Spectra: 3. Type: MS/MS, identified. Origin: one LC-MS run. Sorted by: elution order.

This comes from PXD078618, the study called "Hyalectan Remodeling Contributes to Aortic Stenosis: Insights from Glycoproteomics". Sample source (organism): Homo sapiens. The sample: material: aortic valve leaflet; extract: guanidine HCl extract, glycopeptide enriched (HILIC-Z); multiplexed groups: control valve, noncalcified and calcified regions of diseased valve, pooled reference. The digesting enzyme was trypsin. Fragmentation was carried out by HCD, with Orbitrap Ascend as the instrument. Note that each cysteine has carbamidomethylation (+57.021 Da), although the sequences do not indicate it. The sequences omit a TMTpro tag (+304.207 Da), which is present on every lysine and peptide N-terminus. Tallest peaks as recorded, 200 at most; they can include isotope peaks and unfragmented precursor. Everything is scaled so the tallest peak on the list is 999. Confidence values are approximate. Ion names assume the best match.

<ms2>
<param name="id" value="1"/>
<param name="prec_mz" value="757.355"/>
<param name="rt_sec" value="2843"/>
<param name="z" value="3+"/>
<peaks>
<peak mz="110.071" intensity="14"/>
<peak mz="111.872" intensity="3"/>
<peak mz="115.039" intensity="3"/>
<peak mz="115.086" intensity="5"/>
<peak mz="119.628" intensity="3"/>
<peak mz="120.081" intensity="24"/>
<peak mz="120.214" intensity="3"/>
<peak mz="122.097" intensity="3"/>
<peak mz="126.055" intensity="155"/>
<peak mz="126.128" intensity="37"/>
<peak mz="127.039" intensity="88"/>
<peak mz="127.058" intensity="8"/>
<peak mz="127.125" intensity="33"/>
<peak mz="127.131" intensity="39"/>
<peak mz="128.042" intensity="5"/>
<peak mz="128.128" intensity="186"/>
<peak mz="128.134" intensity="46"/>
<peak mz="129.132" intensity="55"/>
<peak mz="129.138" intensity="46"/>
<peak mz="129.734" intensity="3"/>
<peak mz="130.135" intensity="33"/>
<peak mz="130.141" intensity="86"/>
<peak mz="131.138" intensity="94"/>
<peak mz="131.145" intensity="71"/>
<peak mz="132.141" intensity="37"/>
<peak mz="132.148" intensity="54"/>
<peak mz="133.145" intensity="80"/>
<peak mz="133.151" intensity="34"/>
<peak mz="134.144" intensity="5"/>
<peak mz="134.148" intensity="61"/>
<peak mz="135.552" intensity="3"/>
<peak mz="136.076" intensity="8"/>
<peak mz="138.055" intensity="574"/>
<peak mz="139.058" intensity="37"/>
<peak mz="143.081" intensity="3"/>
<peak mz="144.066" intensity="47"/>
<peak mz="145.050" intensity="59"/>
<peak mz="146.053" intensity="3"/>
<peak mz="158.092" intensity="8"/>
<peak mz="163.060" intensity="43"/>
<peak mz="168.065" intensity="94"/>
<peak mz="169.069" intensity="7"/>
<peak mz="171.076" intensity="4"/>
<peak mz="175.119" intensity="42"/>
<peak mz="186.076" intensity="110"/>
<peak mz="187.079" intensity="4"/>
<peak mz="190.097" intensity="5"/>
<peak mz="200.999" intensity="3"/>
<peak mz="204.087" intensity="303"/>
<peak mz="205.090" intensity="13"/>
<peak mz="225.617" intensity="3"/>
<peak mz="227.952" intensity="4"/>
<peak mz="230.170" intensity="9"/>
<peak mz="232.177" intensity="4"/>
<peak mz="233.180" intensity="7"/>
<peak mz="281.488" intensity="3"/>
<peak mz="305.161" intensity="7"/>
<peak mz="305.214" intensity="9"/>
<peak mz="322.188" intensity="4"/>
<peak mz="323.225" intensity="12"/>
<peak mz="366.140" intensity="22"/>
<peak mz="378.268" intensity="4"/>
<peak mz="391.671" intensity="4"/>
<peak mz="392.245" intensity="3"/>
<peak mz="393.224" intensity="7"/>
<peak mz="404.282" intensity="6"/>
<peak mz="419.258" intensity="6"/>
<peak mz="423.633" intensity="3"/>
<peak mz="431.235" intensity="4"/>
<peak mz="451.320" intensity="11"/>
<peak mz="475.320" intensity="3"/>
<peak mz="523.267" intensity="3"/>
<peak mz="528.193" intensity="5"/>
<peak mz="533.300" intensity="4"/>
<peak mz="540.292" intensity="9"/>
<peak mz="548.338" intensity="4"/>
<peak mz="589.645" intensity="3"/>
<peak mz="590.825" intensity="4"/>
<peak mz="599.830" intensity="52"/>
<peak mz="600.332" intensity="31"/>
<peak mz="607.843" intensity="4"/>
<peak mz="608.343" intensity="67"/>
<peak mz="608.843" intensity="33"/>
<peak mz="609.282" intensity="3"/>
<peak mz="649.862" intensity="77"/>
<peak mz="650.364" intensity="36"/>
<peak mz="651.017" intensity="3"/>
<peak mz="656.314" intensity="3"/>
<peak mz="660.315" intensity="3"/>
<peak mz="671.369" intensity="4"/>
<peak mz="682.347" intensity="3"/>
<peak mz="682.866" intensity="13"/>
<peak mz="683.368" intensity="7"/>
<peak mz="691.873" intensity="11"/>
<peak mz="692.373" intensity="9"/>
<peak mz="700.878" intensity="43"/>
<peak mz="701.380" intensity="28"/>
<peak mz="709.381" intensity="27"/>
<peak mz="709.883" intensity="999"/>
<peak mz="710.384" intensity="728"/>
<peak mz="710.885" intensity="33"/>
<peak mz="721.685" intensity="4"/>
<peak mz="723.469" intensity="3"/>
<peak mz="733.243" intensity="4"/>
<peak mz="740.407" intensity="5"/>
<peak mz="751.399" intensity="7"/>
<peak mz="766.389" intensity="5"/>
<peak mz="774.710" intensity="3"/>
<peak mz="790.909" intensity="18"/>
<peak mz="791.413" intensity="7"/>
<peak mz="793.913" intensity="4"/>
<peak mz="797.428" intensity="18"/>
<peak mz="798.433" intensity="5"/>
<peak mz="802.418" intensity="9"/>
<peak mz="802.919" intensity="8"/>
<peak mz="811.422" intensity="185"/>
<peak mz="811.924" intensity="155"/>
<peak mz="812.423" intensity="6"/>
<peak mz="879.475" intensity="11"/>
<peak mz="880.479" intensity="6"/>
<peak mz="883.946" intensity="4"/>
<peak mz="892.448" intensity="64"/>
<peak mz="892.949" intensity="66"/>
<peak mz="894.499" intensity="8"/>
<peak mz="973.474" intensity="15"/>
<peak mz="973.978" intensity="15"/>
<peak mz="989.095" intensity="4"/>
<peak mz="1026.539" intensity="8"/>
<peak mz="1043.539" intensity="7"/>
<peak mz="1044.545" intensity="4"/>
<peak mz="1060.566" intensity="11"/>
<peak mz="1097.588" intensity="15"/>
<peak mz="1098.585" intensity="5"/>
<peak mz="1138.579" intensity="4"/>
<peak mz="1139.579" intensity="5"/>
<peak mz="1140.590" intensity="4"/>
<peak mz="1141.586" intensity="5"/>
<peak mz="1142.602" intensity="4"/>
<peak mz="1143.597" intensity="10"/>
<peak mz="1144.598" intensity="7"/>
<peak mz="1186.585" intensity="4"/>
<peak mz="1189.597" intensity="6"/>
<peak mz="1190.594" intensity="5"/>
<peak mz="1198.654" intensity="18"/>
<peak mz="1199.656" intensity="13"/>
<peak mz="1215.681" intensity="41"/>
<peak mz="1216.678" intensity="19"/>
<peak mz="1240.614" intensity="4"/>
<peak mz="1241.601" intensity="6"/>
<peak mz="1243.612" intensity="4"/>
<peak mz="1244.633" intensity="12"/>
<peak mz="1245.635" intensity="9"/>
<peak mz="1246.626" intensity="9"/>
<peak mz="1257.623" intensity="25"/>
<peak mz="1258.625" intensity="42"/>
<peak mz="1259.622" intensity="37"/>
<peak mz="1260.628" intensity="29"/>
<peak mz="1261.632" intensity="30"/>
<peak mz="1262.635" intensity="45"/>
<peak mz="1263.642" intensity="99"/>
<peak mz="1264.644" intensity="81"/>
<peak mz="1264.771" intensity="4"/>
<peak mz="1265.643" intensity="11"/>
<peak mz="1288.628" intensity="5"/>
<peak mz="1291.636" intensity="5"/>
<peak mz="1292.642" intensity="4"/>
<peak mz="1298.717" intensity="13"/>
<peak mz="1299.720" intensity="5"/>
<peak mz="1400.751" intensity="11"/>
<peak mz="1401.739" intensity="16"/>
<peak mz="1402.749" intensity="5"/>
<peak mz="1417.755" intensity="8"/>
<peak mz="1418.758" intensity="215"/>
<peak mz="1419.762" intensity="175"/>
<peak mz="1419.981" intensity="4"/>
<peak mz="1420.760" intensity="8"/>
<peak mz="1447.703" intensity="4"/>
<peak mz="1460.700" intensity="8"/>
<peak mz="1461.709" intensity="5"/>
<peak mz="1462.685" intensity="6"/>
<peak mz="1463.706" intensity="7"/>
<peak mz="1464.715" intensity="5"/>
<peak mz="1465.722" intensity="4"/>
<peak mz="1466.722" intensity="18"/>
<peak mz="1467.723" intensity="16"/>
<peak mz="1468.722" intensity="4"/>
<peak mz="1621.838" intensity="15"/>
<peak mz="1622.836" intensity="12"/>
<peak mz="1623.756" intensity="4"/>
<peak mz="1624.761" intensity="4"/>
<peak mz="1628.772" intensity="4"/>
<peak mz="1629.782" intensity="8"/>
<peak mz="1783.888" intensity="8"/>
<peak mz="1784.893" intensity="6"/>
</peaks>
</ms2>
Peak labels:
120.081: immonium F
126.128: tag reporter
127.125: tag reporter
127.131: tag reporter
128.128: tag reporter
128.134: tag reporter
129.132: tag reporter
129.138: tag reporter
130.135: tag reporter
130.141: tag reporter
131.138: tag reporter
131.145: tag reporter
132.141: tag reporter
132.148: tag reporter
133.145: tag reporter
133.151: tag reporter
134.144: tag reporter
134.148: tag reporter
138.055: HexNAc fragment
139.058: HexNAc fragment iso1
144.066: HexNAc fragment
168.065: HexNAc-2H2O
169.069: HexNAc-2H2O iso1
175.119: y1
186.076: HexNAc-H2O
187.079: HexNAc-H2O iso1
204.087: HexNAc
205.090: HexNAc iso1
305.214: intact tag
366.140: HexHexNAc
608.343: Y0++
608.843: Y0++ iso1
709.883: Y1++
710.384: Y1++ iso1
710.885: Y1++ iso2
797.428: y7
798.433: y7 iso1
811.422: Y2++
811.924: Y2++ iso1
812.423: Y2++ iso2
892.448: Y3++
892.949: Y3++ iso1
973.474: Y4++
973.978: Y4++ iso1
1215.681: Y0
1216.678: Y0 iso1
1418.758: Y1
1419.762: Y1 iso1
1420.760: Y1 iso2
1621.838: Y2
1622.836: Y2 iso1
Assignment: N(HexNAc2Hex4)GSLFAFR, probability 90%
Theoretical neutral mass: 2269.0433 Da; Explained intensity: 74%; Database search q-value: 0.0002; Source protein: Vitronectin (VTN, P04004)

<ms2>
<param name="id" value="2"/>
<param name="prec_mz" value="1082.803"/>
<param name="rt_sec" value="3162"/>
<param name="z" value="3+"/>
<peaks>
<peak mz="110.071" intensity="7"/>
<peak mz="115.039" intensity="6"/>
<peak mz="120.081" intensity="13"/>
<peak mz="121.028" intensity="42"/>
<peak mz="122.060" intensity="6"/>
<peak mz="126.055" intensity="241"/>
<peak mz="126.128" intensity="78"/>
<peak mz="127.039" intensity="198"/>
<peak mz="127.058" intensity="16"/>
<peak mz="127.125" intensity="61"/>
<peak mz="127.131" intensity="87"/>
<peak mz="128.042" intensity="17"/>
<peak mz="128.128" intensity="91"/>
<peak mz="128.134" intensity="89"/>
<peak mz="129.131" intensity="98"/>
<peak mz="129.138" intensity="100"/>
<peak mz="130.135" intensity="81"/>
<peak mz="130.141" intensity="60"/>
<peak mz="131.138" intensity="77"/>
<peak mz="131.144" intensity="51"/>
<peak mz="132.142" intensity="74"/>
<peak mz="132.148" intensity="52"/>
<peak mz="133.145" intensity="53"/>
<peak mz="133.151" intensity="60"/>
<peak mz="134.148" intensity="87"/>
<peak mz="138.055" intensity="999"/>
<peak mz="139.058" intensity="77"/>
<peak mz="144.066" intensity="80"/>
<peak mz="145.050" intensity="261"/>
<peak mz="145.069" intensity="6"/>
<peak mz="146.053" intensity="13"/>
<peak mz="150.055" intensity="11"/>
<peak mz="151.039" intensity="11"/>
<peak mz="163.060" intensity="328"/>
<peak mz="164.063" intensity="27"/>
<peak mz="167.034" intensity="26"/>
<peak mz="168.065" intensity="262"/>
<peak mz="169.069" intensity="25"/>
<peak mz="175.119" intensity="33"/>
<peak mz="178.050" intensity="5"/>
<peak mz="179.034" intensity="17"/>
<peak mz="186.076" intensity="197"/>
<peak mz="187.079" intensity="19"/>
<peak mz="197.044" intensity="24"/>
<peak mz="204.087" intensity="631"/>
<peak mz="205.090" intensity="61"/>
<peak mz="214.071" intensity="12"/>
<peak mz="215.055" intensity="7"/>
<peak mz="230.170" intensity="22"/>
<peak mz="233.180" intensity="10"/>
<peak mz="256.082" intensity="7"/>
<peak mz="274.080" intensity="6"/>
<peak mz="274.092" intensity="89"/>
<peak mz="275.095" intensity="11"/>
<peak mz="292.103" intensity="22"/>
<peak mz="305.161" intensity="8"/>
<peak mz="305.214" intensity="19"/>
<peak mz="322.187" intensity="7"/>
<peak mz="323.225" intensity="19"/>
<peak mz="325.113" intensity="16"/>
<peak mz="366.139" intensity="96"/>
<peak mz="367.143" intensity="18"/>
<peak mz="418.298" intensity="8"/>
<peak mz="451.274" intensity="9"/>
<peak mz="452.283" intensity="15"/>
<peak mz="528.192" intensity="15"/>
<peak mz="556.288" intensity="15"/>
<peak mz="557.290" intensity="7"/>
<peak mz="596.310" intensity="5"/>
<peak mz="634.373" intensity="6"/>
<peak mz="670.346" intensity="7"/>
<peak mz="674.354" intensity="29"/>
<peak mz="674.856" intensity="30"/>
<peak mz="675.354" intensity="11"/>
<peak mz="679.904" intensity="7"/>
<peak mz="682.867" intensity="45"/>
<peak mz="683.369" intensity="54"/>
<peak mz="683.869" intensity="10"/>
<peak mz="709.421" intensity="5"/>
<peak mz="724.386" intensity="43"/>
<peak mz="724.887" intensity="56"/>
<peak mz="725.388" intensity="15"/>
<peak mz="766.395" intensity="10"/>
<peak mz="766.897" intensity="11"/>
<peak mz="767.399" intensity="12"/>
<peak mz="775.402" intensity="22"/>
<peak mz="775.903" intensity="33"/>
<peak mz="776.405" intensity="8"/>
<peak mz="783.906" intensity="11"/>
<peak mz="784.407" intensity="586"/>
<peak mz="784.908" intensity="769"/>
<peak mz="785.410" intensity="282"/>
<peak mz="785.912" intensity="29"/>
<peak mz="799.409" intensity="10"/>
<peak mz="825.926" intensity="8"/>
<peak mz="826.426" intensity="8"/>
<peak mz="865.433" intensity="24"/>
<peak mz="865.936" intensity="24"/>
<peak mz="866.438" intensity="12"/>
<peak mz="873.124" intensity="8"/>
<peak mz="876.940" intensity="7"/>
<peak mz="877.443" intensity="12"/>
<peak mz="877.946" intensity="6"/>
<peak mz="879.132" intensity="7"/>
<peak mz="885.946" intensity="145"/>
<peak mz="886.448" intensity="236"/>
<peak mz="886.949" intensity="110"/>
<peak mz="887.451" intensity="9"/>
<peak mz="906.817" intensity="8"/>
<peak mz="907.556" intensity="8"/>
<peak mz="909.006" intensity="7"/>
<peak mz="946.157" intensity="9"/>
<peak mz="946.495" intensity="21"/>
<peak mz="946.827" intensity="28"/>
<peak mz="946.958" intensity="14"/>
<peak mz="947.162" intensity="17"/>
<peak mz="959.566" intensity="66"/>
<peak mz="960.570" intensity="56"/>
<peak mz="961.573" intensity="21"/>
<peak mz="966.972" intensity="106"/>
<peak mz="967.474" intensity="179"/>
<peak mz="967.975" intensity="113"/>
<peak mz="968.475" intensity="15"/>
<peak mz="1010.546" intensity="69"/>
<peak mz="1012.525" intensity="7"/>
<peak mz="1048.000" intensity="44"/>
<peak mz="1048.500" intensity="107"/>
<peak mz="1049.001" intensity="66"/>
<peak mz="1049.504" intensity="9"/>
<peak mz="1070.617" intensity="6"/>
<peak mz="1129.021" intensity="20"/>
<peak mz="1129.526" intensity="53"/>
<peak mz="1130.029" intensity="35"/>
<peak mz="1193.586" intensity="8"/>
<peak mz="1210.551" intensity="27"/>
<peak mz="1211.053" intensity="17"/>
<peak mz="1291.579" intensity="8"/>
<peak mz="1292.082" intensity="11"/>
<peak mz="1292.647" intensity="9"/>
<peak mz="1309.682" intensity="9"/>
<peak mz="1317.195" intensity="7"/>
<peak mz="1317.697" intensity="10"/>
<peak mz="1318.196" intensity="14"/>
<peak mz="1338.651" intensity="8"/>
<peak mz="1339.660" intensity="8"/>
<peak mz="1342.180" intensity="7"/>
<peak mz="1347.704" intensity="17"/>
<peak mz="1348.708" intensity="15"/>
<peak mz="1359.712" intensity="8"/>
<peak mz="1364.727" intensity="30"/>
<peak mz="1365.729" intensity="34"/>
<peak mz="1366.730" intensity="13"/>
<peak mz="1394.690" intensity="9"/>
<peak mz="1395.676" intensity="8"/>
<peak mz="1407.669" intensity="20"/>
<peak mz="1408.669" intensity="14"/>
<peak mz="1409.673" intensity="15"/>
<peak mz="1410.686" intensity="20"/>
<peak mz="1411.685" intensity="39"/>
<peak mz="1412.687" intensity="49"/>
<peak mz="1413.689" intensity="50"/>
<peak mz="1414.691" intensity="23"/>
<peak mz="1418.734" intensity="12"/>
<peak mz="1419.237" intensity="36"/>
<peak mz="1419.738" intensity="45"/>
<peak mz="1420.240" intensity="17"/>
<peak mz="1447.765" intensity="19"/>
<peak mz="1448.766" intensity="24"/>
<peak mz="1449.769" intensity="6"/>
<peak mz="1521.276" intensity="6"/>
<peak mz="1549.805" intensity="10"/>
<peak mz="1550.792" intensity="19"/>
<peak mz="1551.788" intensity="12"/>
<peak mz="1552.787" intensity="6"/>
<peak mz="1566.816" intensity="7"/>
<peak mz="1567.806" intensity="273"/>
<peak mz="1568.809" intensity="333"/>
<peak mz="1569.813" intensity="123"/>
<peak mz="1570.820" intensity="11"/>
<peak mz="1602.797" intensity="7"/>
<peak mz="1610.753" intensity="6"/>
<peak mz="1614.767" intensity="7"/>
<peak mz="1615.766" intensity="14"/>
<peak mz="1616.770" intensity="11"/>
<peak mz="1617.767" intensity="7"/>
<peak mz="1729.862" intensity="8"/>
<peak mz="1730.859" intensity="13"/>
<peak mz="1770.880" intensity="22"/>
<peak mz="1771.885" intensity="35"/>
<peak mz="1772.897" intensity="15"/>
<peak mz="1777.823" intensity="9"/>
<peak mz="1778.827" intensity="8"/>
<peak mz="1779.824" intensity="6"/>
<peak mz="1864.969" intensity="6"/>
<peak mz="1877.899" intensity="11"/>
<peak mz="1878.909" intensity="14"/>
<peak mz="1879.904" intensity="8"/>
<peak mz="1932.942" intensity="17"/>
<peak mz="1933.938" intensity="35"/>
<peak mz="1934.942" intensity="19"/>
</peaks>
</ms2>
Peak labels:
120.081: immonium F
126.128: tag reporter
127.125: tag reporter
127.131: tag reporter
128.128: tag reporter
128.134: tag reporter
129.131: tag reporter
129.138: tag reporter
130.135: tag reporter
130.141: tag reporter
131.138: tag reporter
131.144: tag reporter
132.142: tag reporter
132.148: tag reporter
133.145: tag reporter
133.151: tag reporter
134.148: tag reporter
138.055: HexNAc fragment
139.058: HexNAc fragment iso1
144.066: HexNAc fragment
145.069: HexNAc fragment iso1
168.065: HexNAc-2H2O
169.069: HexNAc-2H2O iso1
175.119: y1
186.076: HexNAc-H2O
187.079: HexNAc-H2O iso1
204.087: HexNAc
205.090: HexNAc iso1
274.092: NeuAc-H2O
275.095: NeuAc-H2O iso1
292.103: NeuAc
305.214: intact tag
366.139: HexHexNAc
367.143: HexHexNAc iso1
452.283: b1
528.192: Hex2HexNAc
556.288: y4
557.290: y4 iso1
682.867: Y0++
683.369: Y0++ iso1
683.869: Y0++ iso2
724.386: y6-H2O
725.388: y6-H2O iso1
784.407: Y1++
784.908: Y1++ iso1
785.410: Y1++ iso2
785.912: Y1++ iso3
799.409: y7
885.946: Y2++
886.448: Y2++ iso1
886.949: Y2++ iso2
887.451: Y2++ iso3
966.972: Y3++
967.474: Y3++ iso1
967.975: Y3++ iso2
968.475: Y3++ iso3
1048.000: Y4++
1048.500: Y4++ iso1
1049.001: Y4++ iso2
1049.504: Y4++ iso3
1129.021: Y5++
1364.727: Y0
1365.729: Y0 iso1
1366.730: Y0 iso2
1567.806: Y1
1568.809: Y1 iso1
1569.813: Y1 iso2
1570.820: Y1 iso3
1770.880: Y2
1771.885: Y2 iso1
1772.897: Y2 iso2
1932.942: Y3
1933.938: Y3 iso1
1934.942: Y3 iso2
Assignment: FNGSVSFFR plus an N-glycan near 1882 Da; its composition is open, probability 90%

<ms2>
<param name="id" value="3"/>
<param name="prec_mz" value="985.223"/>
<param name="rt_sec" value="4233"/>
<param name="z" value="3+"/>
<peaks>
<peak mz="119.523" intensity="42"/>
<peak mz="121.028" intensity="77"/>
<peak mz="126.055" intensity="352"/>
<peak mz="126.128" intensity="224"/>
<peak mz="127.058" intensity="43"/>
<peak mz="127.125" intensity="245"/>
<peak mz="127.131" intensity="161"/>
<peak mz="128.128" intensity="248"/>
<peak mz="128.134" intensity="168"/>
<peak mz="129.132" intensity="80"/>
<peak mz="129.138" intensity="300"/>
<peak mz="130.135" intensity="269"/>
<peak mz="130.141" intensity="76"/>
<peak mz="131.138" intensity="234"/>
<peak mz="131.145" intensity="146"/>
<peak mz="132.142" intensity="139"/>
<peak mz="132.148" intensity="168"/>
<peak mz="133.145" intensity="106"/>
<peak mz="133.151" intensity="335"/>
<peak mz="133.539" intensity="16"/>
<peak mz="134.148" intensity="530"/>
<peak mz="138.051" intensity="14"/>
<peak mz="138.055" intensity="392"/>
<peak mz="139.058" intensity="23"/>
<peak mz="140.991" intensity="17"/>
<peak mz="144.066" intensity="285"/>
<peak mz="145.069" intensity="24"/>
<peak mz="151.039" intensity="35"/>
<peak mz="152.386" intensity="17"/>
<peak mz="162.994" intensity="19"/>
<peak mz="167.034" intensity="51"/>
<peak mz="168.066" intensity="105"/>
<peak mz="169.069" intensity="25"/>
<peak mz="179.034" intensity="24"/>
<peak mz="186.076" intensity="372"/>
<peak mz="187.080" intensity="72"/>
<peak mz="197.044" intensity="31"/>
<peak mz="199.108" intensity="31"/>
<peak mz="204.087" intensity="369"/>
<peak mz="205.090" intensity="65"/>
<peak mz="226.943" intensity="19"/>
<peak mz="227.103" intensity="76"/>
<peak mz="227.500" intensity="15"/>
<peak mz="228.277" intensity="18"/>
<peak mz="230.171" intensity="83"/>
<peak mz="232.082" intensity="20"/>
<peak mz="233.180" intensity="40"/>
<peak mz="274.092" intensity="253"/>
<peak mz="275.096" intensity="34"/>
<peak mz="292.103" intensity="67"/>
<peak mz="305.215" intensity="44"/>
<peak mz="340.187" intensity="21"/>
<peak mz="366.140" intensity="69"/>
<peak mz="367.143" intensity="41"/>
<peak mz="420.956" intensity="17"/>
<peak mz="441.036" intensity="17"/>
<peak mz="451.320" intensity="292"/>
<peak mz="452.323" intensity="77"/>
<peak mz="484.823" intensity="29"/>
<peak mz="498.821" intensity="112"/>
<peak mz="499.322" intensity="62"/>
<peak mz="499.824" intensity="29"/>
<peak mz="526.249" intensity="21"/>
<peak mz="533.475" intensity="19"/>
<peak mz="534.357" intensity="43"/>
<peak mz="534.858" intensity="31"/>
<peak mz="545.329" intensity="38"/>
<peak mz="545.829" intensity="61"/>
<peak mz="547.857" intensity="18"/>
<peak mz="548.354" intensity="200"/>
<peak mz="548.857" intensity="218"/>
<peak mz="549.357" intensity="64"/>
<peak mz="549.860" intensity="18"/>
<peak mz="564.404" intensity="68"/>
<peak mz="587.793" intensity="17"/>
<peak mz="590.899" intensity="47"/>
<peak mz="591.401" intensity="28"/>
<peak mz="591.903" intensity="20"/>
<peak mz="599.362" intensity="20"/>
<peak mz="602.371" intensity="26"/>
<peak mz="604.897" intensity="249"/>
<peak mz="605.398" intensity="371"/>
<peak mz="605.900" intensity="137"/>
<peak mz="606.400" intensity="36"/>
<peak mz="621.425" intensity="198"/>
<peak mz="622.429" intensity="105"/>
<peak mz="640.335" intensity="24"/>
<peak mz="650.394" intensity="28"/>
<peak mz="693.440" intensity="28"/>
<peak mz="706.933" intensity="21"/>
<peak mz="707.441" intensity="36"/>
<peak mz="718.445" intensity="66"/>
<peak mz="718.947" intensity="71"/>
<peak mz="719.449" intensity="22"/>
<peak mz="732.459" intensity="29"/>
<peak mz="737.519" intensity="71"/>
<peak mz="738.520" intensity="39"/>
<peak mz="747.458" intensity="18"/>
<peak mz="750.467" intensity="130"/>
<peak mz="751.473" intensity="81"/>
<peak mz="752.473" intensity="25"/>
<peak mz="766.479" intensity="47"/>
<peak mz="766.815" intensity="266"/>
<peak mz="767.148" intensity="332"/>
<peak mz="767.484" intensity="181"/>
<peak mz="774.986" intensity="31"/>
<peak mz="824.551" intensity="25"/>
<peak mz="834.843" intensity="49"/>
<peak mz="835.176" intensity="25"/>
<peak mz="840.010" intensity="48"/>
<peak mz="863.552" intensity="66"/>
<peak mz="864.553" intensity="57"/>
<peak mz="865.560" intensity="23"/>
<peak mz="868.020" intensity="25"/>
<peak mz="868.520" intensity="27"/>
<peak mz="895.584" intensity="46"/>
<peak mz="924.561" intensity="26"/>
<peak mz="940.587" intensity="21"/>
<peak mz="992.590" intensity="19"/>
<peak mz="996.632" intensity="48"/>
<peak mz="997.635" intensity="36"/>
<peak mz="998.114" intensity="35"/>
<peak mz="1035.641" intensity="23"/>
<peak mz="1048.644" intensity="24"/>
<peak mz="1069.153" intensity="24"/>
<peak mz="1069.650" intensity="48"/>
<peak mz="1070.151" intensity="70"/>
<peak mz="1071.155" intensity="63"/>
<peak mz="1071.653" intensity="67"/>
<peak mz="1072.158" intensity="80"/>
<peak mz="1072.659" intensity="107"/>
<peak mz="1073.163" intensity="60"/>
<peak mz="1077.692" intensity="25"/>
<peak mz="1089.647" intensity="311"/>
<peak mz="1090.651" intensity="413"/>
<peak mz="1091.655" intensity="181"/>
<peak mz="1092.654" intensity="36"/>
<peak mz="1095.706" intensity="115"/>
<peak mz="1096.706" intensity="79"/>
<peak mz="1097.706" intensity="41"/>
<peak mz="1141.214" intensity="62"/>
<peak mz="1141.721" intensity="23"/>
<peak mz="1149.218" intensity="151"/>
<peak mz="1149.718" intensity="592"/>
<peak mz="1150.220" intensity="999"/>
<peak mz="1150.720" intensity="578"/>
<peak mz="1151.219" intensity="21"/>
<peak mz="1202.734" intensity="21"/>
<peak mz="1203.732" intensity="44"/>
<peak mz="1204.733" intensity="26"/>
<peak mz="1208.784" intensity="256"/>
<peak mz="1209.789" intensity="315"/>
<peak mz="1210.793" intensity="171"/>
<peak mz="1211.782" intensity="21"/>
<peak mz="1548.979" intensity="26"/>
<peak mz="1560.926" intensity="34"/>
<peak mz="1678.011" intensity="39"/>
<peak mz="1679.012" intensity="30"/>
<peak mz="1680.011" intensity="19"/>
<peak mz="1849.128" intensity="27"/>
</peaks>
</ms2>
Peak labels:
126.128: tag reporter
127.125: tag reporter
127.131: tag reporter
128.128: tag reporter
128.134: tag reporter
129.132: tag reporter
129.138: tag reporter
130.135: tag reporter
130.141: tag reporter
131.138: tag reporter
131.145: tag reporter
132.142: tag reporter
132.148: tag reporter
133.145: tag reporter
133.151: tag reporter
134.148: tag reporter
138.055: HexNAc fragment
139.058: HexNAc fragment iso1
144.066: HexNAc fragment
145.069: HexNAc fragment iso1
168.066: HexNAc-2H2O
169.069: HexNAc-2H2O iso1
186.076: HexNAc-H2O
187.080: HexNAc-H2O iso1
199.108: int(PE-CO)
204.087: HexNAc
205.090: HexNAc iso1
227.103: int(PE)
274.092: NeuAc-H2O
275.096: NeuAc-H2O iso1
292.103: NeuAc
305.215: intact tag
340.187: int(IPE)
366.140: HexHexNAc
451.320: y1
452.323: y1 iso1
498.821: b4++
499.322: b4++ iso1
499.824: b4++ iso2
526.249: int(PEIEG)
545.329: y7++
548.354: b5++
548.857: b5++ iso1
549.357: b5++ iso2
549.860: b5++ iso3
564.404: y2
604.897: b6++
605.398: b6++ iso1
605.900: b6++ iso2
606.400: b6++ iso3
621.425: y3
622.429: y3 iso1
732.459: y4-H2O
737.519: b1
738.520: b1 iso1
750.467: y4
751.473: y4 iso1
752.473: y4 iso2
766.479: Y0+++
824.551: b2
863.552: y5
864.553: y5 iso1
865.560: y5 iso2
895.584: b3
992.590: y6
996.632: b4
997.635: b4 iso1
1077.692: b5-H2O
1089.647: y7
1090.651: y7 iso1
1091.655: y7 iso2
1092.654: y7 iso3
1095.706: b5
1096.706: b5 iso1
1097.706: b5 iso2
1149.218: Y0++
1202.734: y8
1208.784: b6
1209.789: b6 iso1
1210.793: b6 iso2
1560.926: y12
Assignment: KSATVIPEIEGIK with O-linked sugar of composition HexNAc1Hex1NeuAc1 (+656.228 Da) (unlocalised), probability 90%